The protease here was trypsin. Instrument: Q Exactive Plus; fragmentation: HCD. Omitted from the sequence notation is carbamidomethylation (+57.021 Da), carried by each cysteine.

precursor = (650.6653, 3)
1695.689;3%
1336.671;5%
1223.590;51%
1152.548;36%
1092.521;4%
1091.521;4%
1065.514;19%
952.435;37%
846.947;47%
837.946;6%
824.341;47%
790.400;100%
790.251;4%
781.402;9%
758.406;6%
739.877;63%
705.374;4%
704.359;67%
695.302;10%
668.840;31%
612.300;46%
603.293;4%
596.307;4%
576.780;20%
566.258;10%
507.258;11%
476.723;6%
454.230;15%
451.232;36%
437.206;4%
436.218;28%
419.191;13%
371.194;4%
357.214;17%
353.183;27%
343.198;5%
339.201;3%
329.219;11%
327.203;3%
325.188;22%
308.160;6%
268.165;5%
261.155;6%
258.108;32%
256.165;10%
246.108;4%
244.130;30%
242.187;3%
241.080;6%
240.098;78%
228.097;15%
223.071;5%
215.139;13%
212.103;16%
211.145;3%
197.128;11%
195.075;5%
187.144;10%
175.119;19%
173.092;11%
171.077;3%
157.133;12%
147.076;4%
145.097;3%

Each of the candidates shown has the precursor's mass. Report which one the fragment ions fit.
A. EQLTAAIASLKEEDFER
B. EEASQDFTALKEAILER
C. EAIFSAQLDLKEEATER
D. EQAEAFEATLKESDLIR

Chosen: A (EQLTAAIASLKEEDFER).

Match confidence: 99%
What each peak is: 145.097 int TA-CO | 173.092 int TA | 175.119 y1 | 187.144 int LT-CO | 197.128 int LT-H2O | 215.139 int LT | 240.098 b2-H2O | 241.080 b2-NH3 | 242.187 int LK | 244.130 int TAA | 256.165 int AAI | 258.108 b2 | 327.203 int AAIA | 329.219 int SLK | 343.198 a3 | 353.183 b3-H2O | 357.214 int LTAA | 371.194 b3 | 451.232 y3 | 454.230 b4-H2O | 476.723 y7^2 | 566.258 y4 | 576.780 y9^2 | 596.307 b6-H2O | 603.293 y10-H2O^2 | 612.300 y10^2 | 668.840 y11^2 | 695.302 y5 | 704.359 y12^2 | 739.877 y13^2 | 781.402 b8-NH3 | 790.400 y14^2 | 824.341 y6 | 837.946 y15-H2O^2 | 846.947 y15^2 | 952.435 y7 | 1065.514 y8 | 1152.548 y9 | 1223.590 y10 | 1336.671 y11